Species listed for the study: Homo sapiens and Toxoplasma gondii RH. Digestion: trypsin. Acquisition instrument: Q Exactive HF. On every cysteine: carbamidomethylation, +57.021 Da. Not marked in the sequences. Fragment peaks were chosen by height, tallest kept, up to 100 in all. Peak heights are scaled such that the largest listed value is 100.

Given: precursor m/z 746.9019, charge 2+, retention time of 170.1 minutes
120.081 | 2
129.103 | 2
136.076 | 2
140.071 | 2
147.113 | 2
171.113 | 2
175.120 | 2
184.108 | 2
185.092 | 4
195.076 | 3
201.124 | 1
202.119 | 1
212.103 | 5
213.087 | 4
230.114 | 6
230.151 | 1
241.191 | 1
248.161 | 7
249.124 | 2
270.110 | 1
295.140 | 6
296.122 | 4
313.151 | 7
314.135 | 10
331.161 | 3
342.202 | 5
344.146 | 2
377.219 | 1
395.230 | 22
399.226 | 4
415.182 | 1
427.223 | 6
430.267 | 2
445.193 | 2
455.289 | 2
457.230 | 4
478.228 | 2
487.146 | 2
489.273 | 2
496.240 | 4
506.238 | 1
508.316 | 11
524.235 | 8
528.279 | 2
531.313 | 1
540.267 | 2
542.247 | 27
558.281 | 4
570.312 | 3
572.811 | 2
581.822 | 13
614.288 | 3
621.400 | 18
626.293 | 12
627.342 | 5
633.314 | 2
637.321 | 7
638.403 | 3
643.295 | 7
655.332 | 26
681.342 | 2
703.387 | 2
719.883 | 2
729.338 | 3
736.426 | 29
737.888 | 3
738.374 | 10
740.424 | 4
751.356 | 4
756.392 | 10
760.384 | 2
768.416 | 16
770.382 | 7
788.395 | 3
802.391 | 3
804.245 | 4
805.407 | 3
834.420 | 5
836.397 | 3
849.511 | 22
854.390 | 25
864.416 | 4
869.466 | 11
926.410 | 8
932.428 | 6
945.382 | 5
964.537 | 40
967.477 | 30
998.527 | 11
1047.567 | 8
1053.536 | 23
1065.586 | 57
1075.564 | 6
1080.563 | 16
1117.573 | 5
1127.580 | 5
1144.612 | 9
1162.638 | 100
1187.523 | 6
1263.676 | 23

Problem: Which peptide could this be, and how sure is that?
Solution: QTTPTDIDLIFTK
Confidence: very high, 99%

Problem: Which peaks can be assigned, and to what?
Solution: 120.081 Imm-F; 129.103 y1-H2O; 147.113 y1; 202.119 a2; 212.103 b2-H2O; 213.087 b2-NH3; 230.114 b2; 230.151 y2-H2O; 248.161 y2; 249.124 int(FT); 313.151 b3-H2O; 314.135 b3-NH3; 331.161 b3; 342.202 int(IDL); 344.146 int(DID); 377.219 y3-H2O; 395.230 y3; 415.182 int(TPTD); 427.223 int(PTDI); 445.193 int(TDID); 455.289 int(IDLI); 457.230 int(DIDL); 489.273 int(DLIF); 508.316 y4; 542.247 int(PTDID); 581.822 y10^2+; 621.400 y5; 655.332 int(PTDIDL); 736.426 y6; 737.888 precursor-H2O^2+; 849.511 y7; 854.390 b8-H2O; 964.537 y8; 967.477 b9-H2O; 1047.567 y9-H2O; 1065.586 y9; 1080.563 b10-H2O; 1162.638 y10; 1263.676 y11